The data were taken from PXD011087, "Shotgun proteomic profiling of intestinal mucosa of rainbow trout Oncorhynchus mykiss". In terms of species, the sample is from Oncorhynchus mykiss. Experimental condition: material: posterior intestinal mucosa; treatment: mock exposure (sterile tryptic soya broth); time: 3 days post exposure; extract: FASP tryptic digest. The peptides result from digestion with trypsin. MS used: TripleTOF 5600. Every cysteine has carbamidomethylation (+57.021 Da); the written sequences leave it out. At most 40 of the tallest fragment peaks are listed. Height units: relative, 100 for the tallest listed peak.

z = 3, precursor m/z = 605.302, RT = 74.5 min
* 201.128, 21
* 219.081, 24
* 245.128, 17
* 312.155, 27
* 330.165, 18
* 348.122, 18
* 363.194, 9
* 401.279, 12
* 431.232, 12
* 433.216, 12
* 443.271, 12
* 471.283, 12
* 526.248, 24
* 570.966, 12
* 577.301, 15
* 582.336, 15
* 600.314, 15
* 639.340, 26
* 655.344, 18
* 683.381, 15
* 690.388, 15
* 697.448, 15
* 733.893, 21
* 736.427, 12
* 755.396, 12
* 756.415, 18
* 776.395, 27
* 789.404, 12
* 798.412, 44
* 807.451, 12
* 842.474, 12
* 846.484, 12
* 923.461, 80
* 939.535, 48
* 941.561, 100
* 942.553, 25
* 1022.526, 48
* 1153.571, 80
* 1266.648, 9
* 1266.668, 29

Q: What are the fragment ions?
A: 219.081 [b2+]; 312.155 [internal-ESL-H2O]; 330.165 [internal-ESL]; 348.122 [b3+]; 363.194 [y3+]; 526.248 [y4+]; 639.340 [y5+]; 733.893 [y12++]; 776.395 [y6+]; 789.404 [y13-H2O++]; 798.412 [y13++]; 923.461 [y7+]; 1022.526 [y8+]; 1153.571 [y9+]; 1266.648 [y10+]

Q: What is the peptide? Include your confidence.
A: SMESLIMVFHLYSEK
Confidence: confident
Runners-up: n/a

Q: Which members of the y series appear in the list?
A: y3, y4, y5, y6, y7, y8, y9, y10, y12 and y13.

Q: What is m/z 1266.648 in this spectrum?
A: mz=1266.648; ion=y10+; description=the last 10 residues (IMVFHLYSEK), charge 1+

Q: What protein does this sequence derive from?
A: EF-hand domain-containing protein (LOC118936967, A0A8C7M1I0), residues 8 to 22.